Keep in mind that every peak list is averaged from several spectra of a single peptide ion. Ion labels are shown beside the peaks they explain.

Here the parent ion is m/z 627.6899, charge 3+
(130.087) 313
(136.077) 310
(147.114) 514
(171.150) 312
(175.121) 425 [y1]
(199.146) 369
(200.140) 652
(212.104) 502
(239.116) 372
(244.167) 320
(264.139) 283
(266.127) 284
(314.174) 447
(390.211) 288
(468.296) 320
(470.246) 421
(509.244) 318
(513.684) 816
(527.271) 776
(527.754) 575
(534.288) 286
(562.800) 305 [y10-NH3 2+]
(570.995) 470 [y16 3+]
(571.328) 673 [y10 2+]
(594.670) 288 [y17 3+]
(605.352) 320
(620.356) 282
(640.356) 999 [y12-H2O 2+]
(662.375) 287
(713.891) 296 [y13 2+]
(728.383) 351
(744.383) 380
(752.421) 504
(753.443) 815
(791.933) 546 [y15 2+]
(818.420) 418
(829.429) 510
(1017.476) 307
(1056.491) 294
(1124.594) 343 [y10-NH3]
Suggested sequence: VAKGVEGVTSVSDKLHVR (weak, 60%)

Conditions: The sample was prepared from Escherichia coli. Peptides were fragmented with HCD.